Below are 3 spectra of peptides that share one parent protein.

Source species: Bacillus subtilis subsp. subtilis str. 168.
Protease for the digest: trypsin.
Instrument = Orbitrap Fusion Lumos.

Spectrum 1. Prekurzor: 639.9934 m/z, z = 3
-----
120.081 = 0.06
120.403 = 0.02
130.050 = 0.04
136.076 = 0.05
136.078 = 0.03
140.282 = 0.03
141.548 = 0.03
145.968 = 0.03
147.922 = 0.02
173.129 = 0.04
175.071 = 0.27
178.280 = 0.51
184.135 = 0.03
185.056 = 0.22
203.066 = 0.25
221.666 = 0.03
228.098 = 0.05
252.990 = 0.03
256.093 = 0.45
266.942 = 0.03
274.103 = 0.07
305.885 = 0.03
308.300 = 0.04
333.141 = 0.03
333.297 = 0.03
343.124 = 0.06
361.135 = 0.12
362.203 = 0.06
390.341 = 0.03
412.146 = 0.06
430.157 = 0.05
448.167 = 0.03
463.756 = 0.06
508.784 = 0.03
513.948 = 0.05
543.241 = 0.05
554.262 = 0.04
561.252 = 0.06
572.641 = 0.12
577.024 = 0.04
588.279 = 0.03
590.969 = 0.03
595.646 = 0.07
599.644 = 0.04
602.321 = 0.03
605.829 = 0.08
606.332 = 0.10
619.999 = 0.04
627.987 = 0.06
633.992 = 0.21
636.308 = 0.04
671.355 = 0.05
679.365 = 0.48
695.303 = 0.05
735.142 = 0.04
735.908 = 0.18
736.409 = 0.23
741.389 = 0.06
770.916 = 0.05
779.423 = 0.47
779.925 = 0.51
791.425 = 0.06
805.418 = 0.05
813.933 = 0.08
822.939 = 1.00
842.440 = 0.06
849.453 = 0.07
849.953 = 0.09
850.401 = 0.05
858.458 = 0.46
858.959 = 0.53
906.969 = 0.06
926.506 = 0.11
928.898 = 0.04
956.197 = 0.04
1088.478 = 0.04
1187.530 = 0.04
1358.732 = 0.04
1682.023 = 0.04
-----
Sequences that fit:
1) DSASSIFNGIGKIEHGASK [firm, 99%]
Ion assignments: 362.20 -> y(4), 741.39 -> y(7), 926.51 -> y(9), 463.76 -> y(9)^2, 605.83 -> y(12)^2, 679.37 -> y(13)^2, 735.91 -> y(14)^2, 779.42 -> y(15)^2, 822.94 -> y(16)^2, 858.46 -> y(17)^2, 572.64 -> y(17)^3, 203.07 -> b(2), 274.10 -> b(3), 361.14 -> b(4), 448.17 -> b(5), 561.25 -> b(6), 770.92 -> y(15)-17^2, 813.93 -> y(16)-18^2, 849.45 -> y(17)-18^2, 849.95 -> y(17)-17^2, 185.06 -> b(2)-18, 256.09 -> b(3)-18, 343.12 -> b(4)-18, 430.16 -> b(5)-18, 543.24 -> b(6)-18, 175.07 -> a(2), 333.14 -> a(4), 633.99 -> prec-18^3, 120.08 -> immonium F, 606.33 -> y(12)^2 13C, 736.41 -> y(14)^2 13C, 779.93 -> y(15)^2 13C, 858.96 -> y(17)^2 13C

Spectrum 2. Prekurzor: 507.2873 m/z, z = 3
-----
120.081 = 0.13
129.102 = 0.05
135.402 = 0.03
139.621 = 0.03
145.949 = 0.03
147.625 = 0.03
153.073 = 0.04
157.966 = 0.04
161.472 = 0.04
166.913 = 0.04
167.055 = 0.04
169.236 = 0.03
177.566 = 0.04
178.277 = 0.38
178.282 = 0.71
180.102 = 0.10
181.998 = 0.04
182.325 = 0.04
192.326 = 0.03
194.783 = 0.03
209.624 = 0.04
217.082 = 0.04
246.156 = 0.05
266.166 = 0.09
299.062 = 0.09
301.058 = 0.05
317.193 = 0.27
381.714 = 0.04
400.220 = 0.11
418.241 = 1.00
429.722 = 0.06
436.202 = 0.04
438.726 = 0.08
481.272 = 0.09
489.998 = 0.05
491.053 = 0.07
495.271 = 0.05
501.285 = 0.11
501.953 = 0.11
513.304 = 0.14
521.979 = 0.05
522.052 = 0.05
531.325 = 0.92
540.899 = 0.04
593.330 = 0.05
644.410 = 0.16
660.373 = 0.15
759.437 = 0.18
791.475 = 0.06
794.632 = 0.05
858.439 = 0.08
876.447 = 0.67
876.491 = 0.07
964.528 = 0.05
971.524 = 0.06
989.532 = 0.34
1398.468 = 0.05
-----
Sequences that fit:
1) DKGVIFTDILTAAR [firm, 99%]
Ion assignments: 246.16 -> y(2), 317.19 -> y(3), 418.24 -> y(4), 209.62 -> y(4)^2, 531.33 -> y(5), 266.17 -> y(5)^2, 644.41 -> y(6), 759.44 -> y(7), 400.22 -> b(4), 513.30 -> b(5), 660.37 -> b(6), 876.45 -> b(8), 438.73 -> b(8)^2, 989.53 -> b(9), 495.27 -> b(9)^2, 858.44 -> b(8)-18, 429.72 -> b(8)-18^2, 971.52 -> b(9)-18, 593.33 -> b(11)-18^2, 501.29 -> prec-18^3, 217.08 -> int TD, 120.08 -> immonium F

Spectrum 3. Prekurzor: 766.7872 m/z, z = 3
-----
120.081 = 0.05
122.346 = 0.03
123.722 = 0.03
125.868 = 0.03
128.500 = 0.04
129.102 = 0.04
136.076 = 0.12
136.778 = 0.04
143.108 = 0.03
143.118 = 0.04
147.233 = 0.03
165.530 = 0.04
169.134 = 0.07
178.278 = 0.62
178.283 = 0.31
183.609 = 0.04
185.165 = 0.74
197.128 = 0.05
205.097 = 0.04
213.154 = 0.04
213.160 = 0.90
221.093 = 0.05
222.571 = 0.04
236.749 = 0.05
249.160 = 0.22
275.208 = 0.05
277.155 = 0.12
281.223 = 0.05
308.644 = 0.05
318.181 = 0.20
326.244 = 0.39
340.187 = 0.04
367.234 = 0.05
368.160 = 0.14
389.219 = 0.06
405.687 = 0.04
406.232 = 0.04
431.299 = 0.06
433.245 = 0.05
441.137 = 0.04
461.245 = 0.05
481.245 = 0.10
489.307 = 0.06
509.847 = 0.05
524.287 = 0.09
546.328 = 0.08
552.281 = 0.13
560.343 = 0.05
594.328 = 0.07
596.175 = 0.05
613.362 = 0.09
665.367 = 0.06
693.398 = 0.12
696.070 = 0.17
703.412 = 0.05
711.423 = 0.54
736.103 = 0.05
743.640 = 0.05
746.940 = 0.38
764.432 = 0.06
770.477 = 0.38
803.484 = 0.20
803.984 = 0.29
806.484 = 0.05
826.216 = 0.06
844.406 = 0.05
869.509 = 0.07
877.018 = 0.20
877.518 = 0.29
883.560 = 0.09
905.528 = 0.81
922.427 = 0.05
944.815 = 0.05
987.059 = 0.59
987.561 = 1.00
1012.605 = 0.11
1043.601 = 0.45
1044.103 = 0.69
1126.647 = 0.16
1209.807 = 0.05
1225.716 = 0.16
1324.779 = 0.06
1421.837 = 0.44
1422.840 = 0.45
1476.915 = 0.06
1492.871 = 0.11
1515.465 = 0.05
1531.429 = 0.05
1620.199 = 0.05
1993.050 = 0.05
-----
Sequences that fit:
1) LVIYGFLAPVVNELPIEGVKK [firm, 99%]
Ion assignments: 275.21 -> y(2), 431.30 -> y(4), 560.34 -> y(5), 770.48 -> y(7), 883.56 -> y(8), 1012.61 -> y(9), 1126.65 -> y(10), 1225.72 -> y(11), 613.36 -> y(11)^2, 1324.78 -> y(12), 1421.84 -> y(13), 711.42 -> y(13)^2, 1492.87 -> y(14), 746.94 -> y(14)^2, 803.48 -> y(15)^2, 877.02 -> y(16)^2, 905.53 -> y(17)^2, 987.06 -> y(18)^2, 1043.60 -> y(19)^2, 696.07 -> y(19)^3, 213.16 -> b(2), 326.24 -> b(3), 489.31 -> b(4), 546.33 -> b(5), 693.40 -> b(6), 806.48 -> b(7), 877.52 -> b(8), 129.10 -> y(1)-18, 185.17 -> a(2), 169.13 -> int PV-28, 197.13 -> int PV, 205.10 -> int GF, 221.09 -> int YG, 249.16 -> int IY-28, 277.16 -> int IY, 318.18 -> int GFL, 340.19 -> int ELP, 367.23 -> int APVV, 368.16 -> int YGF, 389.22 -> int GFLA, 433.25 -> int VIYG, 481.25 -> int IYGF, 120.08 -> immonium F, 136.08 -> immonium Y, 803.98 -> y(15)^2 13C, 987.56 -> y(18)^2 13C, 1044.10 -> y(19)^2 13C, 1422.84 -> y(13) 13C

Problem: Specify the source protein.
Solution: Iron-sulfur cluster assembly protein SufD (sufD, O32165).

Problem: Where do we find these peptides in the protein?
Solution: DKGVIFTDILTAAR (111-124), DSASSIFNGIGKIEHGASK (325-343), LVIYGFLAPVVNELPIEGVKK (406-426).

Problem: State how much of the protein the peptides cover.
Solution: A total of 54 of 437 residues (12%).